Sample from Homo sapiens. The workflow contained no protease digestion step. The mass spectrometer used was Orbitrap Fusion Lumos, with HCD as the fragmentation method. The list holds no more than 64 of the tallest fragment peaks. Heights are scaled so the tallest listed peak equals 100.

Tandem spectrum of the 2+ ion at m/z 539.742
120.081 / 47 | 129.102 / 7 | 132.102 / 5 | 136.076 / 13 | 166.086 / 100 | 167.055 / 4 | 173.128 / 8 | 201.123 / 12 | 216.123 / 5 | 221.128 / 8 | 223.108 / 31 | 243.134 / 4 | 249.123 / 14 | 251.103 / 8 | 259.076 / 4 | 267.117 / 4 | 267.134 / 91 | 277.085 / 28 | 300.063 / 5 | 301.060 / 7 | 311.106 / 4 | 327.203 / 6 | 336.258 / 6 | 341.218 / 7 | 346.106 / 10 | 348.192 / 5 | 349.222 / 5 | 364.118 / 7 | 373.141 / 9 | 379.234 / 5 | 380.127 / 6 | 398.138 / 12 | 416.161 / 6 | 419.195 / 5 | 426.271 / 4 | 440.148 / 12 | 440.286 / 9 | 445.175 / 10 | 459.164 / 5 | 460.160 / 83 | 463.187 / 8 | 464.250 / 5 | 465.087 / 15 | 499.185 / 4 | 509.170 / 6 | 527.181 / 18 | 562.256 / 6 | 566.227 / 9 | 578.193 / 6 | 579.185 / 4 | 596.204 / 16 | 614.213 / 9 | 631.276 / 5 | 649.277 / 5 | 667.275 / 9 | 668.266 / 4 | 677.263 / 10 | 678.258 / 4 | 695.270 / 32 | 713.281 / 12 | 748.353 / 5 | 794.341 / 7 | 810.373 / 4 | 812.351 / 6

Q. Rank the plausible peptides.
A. SYM[Oxidation]ESVVTF
Chance of being right: 99%
Competing matches: -

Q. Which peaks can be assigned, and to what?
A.
  120.08 F immonium
  136.08 Y immonium
  166.09 y1
  173.13 internal-VT-CO
  201.12 internal-VT
  223.11 a2
  249.12 y2-H2O
  251.10 b2
  259.08 internal-M[Oxidation]E-H2O
  267.13 y2
  277.09 internal-M[Oxidation]E
  311.11 internal-YM[Oxidation]
  346.11 internal-M[Oxidation]ES-H2O
  348.19 y3-H2O
  364.12 internal-M[Oxidation]ES
  380.13 b3-H2O
  398.14 b3
  440.15 internal-YM[Oxidation]E
  463.19 internal-M[Oxidation]ESV
  499.19 a4
  509.17 b4-H2O
  527.18 b4
  596.20 b5-H2O
  614.21 b5
  695.27 b6-H2O
  713.28 b6
  748.35 b7-CH4SO
  794.34 b7-H2O
  810.37 y7-H2O
  812.35 b7

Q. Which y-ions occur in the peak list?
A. y1 and y2.

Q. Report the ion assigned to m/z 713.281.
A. Peak m/z 713.281 -> b6: the first 6 residues (SYMESV), charge 1+.

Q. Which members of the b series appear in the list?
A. b2, b3, b4, b5, b6 and b7.

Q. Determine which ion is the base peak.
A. For m/z 166.086, the assignment is y1: the last residue (F), charge 1+.